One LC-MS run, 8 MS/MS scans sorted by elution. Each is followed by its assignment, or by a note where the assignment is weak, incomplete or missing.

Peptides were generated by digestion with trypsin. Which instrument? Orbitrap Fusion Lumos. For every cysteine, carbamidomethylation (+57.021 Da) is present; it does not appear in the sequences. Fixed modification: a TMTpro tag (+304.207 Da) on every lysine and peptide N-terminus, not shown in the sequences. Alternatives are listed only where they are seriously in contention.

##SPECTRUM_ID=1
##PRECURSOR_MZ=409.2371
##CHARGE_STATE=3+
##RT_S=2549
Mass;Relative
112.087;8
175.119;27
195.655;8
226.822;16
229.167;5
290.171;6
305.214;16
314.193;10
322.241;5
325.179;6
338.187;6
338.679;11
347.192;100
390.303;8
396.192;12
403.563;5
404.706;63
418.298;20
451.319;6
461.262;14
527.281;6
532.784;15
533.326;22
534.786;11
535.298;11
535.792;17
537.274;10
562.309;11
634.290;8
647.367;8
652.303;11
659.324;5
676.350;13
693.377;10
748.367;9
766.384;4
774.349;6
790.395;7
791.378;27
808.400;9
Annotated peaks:
immonium R-NH3	112.087
y1	175.119
y4²⁺	290.171
whole tag	305.214
y2-NH3	314.193
y5-H2O²⁺	338.187
y5-NH3²⁺	338.679
y5²⁺	347.192
a1	390.303
y6-NH3²⁺	396.192
p-NH3³⁺	403.563
y6²⁺	404.706
b1	418.298
y3-NH3	461.262
b2	533.326
y4-NH3	562.309
b3	647.367
y5-NH3	676.350
y5	693.377
y6-H2O	790.395
y6-NH3	791.378
y6	808.400
Matches:
  IN[Deamidated]NTFRR (98%)
Chemical formula: C47[13C]7H89N15[15N]2O15 | Mass error: -0.4 ppm | Bond coverage: 4 of 6 | Observed mass: 1224.689 Da | Stretches of unproven order: T4-R6

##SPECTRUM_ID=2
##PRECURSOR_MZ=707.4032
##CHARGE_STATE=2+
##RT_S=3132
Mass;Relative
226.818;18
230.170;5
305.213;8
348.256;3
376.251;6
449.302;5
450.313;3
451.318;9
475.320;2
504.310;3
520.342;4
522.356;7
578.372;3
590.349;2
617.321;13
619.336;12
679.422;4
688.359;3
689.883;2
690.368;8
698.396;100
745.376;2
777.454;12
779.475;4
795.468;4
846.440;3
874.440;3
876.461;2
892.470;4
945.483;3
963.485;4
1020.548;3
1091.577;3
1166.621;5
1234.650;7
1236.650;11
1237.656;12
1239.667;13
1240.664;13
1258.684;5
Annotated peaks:
whole tag	305.213
a1	348.256
b1	376.251
y1	451.318
b2	504.310
y2	522.356
b3	619.336
b4	690.368
p-H2O²⁺	698.396
y4-H2O	777.454
y4	795.468
b5-H2O	874.440
b6	963.485
y6-H2O	1020.548
Matches:
  AQDAW[Oxidation]AK (75%)
Observed mass: 1412.792 Da

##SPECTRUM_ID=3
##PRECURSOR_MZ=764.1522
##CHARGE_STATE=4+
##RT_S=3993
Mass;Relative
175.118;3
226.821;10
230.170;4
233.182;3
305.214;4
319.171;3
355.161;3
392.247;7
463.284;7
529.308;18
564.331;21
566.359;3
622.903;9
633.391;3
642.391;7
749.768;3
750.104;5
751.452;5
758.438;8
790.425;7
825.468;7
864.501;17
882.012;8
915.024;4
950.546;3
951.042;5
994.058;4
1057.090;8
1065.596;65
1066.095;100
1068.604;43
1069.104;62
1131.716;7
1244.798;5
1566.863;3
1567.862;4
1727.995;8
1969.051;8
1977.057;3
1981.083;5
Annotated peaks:
y1	175.118
whole tag	305.214
y3	319.171
b3	633.391
Matches:
  RTAGAN[Deamidated]VIEAEGVAYIGMRGLSPDGSR with an M+1 precursor (25%)
  RTAGANVIEAEGVAYIGMRGLSPDGSR with an M+2 precursor (5%)
The 1 Da shift has two readings: isotope or deamidation.
Observed mass: 3052.580 Da (M+1 peak)

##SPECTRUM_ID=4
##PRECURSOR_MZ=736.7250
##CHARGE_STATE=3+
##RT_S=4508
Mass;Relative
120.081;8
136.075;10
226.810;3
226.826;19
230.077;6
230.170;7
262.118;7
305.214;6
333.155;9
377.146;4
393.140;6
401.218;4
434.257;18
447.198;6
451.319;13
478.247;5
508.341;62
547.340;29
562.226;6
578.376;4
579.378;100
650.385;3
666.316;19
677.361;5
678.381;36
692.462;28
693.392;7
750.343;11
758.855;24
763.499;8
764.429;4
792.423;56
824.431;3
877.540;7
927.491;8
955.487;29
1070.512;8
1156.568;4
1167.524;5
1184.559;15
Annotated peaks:
immonium F	120.081
immonium Y	136.075
int(N[Deamidated]N)	230.077
int(NF)	262.118
whole tag	305.214
int(FNA)	333.155
int(N[Deamidated]NF)	377.146
int(NYN[Deamidated])	393.140
b1	434.257
int(NFNA)	447.198
y1	451.319
y2	508.341
b2	547.340
y3	579.378
a3	650.385
b3	678.381
y4	692.462
y5	763.499
a4	764.429
b4	792.423
y6	877.540
a5	927.491
b5	955.487
b6	1070.512
a7	1156.568
b7-NH3	1167.524
b7	1184.559
Matches:
  ELMNYN[Deamidated]NFNAIAGK (90%)
  ELMNYNN[Deamidated]FNAIAGK (5%)
These differ only in where the modification sits.
Chemical formula: C86[13C]14H156N20[15N]4O29S | Mass error: -0.5 ppm | Bond coverage: 13 of 13 | Observed mass: 2207.153 Da | Stretches of unproven order: none

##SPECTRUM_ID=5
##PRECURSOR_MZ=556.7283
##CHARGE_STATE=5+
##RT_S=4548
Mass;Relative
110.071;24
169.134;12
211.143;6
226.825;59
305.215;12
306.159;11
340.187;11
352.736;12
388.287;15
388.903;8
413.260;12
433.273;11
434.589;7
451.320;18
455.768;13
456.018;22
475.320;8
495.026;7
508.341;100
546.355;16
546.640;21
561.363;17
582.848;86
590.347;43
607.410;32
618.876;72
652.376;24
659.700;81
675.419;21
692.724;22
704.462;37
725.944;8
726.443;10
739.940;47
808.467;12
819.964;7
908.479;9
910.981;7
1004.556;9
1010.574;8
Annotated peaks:
immonium H	110.071
int(PI)	211.143
whole tag	305.215
y4²⁺	352.736
y9³⁺	434.589
y1	451.320
b2	475.320
y2	508.341
b5²⁺	561.363
y8²⁺	582.848
b3	590.347
y3	607.410
b6²⁺	618.876
b12³⁺	659.700
b7²⁺	675.419
b13³⁺	692.724
y4	704.462
b8²⁺	739.940
b9²⁺	808.467
Matches:
  GLDVKDLEHPIEVPVGK and a sodium ion in place of a proton (+21.982 Da), position not fixed by the fragments (90%)
Observed mass: 2778.605 Da

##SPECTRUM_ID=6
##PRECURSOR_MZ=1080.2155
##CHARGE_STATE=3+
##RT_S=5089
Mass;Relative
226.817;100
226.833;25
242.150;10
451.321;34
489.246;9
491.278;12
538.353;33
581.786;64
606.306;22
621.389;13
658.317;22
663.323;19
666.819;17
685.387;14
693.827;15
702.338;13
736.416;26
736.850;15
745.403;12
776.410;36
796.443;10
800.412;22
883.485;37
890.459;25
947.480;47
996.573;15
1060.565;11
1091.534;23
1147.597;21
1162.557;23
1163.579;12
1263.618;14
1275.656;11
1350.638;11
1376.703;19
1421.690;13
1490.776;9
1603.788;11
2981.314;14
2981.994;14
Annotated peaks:
int(LQ)	242.150
y1	451.321
b2	491.278
y2	538.353
b3	606.306
y3-CH4SO	621.389
b4	663.323
y3	685.387
y4-CH4SO	736.416
y10²⁺	745.403
b5	776.410
y4	800.412
y5-CH4SO	883.485
b6	890.459
y5	947.480
y6-CH4SO	996.573
y6	1060.565
b8	1091.534
y7	1147.597
b9	1162.557
b10	1263.618
y8	1275.656
b11	1350.638
y9	1376.703
b12	1421.690
b14-H2O	1603.788
Matches:
  DAN[Deamidated]GINSNATSASLQLTQSIFDM[Oxidation]SK (99%)
Chemical formula: C124[13C]14H226N32[15N]4O50S | Mass error: -2.3 ppm | Bond coverage: 20 of 24 | Observed mass: 3237.625 Da | Stretches of unproven order: D1-A2, S7-N8, S13-Q15

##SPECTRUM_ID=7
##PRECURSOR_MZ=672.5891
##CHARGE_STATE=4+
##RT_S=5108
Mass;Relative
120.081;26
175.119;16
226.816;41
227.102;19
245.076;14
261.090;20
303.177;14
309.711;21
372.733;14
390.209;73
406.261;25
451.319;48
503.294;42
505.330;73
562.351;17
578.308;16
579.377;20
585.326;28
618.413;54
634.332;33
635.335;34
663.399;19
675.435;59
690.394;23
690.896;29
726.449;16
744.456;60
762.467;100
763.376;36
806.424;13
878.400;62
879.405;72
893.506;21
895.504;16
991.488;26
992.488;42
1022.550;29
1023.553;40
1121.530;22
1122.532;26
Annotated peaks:
y1	175.119
b1	406.261
b2	505.330
b3	618.413
b4	675.435
b5-H2O	744.456
b5	762.467
b6	893.506
b7	1022.550
b7 isotope	1023.553
Matches:
  TVLGSMELDEMLSQ[Deamidated]RDSINSR with an M+1 precursor (60%)
  TVLGSMELDEMLSQRDSIN[Deamidated]SR with an M+1 precursor (30%)
Observed mass: 2686.327 Da (M+1 peak)

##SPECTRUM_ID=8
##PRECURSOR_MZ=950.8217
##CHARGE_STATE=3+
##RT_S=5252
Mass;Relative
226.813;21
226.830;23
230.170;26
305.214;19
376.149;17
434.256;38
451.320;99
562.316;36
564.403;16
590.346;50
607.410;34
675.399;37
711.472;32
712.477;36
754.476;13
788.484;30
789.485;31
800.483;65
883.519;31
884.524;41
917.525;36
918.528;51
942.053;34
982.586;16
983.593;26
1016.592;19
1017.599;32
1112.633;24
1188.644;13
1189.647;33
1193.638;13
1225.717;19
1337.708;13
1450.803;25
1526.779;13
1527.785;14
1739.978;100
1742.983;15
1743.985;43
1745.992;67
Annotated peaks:
whole tag	305.214
y1	451.320
b3	590.346
y3	607.410
y4	754.476
b5	800.483
y5	883.519
b8	1193.638
y11	1526.779
y11 isotope	1527.785
Matches:
  GVEPIYETMPGWSEST[Formyl]FGVK (35%)
Observed mass: 2849.443 Da